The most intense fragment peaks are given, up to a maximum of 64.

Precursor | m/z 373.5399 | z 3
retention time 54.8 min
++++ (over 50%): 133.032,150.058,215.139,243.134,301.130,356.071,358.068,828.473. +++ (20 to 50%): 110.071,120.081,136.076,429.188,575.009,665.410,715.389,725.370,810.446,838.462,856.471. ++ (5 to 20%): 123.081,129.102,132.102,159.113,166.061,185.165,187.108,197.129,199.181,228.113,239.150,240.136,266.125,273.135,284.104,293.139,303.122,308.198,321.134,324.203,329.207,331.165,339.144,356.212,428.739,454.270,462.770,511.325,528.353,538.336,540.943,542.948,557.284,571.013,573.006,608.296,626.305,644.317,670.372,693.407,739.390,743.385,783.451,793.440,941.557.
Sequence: YHQKSVLIM - confident
Molecular formula: C51H83N13O13S | Precursor error: +2.2 ppm | Matched intensity: 39% | Bond coverage: 7 of 8
Peak annotations: 828.47 a7 | 301.13 b2 | 150.06 y1 | 429.19 b3 | 856.47 b7 | 136.08 Imm-Y | 715.39 a6 | 110.07 Imm-H | 725.37 b6-H2O | 838.46 b7-H2O | 743.39 b6 | 273.14 a2 | 428.74 b7++ | 557.28 b4 | 626.31 b5-H2O | 644.32 b5

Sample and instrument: Origin (species): Homo sapiens. Sample details: material: primary tumor tissue (colon); clinical group: colorectal adenocarcinoma; extract: HLA class I peptides (W6/32 immunoprecipitation). No protease step here; the peptides were measured undigested. Acquired on Orbitrap Ascend.